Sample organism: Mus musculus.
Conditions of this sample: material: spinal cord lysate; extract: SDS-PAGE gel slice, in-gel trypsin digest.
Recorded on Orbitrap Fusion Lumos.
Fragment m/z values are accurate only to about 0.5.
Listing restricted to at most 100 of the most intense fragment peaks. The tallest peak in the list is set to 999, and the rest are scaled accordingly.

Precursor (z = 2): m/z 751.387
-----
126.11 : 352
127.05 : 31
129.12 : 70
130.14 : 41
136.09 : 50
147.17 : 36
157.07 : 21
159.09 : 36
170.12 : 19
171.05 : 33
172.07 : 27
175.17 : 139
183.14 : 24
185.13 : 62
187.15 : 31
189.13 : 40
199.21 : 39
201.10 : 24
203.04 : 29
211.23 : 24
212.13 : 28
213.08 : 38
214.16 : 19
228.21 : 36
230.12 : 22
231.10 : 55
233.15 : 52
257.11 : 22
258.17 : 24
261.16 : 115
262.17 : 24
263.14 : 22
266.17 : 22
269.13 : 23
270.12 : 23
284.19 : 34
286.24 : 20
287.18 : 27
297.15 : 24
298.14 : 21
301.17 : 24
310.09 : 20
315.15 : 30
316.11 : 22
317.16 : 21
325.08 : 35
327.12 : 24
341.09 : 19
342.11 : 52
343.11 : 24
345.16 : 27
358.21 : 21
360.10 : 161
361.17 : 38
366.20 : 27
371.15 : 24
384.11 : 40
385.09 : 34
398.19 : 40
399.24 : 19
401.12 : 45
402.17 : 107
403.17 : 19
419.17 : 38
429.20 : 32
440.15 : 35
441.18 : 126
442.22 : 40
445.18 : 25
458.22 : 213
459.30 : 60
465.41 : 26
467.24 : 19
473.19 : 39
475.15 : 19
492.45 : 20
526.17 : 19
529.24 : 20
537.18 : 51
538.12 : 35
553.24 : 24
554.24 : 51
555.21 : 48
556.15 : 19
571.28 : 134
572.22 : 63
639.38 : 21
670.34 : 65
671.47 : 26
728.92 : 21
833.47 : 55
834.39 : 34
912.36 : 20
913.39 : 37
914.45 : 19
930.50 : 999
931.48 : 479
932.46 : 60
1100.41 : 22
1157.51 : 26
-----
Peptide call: DDNGK(ac)PYVLPSVR
Probability correct: 99%
Modified residues: acetylation on K5
Elemental formula: C66H104N18O22
Intensity explained: 41%
Bond coverage: 9 of 12
Residues whose order the peaks leave open: P10-V12
Identified fragments: 175.17 y1 | 458.22 y4 | 571.28 y5 | 670.34 y6 | 833.47 y7 | 930.50 y8 | 231.10 b2 | 345.16 b3 | 402.17 b4 | 157.07 y1-H2O | 257.11 y2-NH3 | 441.18 y4-NH3 | 213.08 b2-H2O | 327.12 b3-H2O | 384.11 b4-H2O | 203.04 a2 | 136.09 Y immonium | 403.17 b4+i | 442.22 y4-NH3+i | 459.30 y4+i | 671.47 y6+i | 834.39 y7+i